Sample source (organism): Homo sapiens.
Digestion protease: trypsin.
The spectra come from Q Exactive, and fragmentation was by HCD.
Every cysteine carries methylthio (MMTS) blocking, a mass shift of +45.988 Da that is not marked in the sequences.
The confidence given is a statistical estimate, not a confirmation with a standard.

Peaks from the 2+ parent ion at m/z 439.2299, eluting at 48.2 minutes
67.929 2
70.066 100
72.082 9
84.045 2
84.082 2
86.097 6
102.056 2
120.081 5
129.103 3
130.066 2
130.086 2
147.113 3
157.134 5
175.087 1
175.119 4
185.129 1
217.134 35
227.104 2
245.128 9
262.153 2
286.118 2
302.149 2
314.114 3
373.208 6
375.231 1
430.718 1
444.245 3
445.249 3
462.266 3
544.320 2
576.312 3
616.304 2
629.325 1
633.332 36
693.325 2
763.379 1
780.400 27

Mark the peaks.
175.12 y1 | 262.15 y2 | 375.23 y3 | 462.27 y4 | 576.31 y5 | 633.33 y6 | 780.40 y7 | 245.13 b2 | 302.15 b3 | 616.30 b6 | 763.38 y7-NH3 | 217.13 a2 | 430.72 parent-NH3^2+ | 70.07 immonium P | 86.10 immonium L/I | 120.08 immonium F

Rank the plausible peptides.
1. PFGNSISR, fairly high, 90%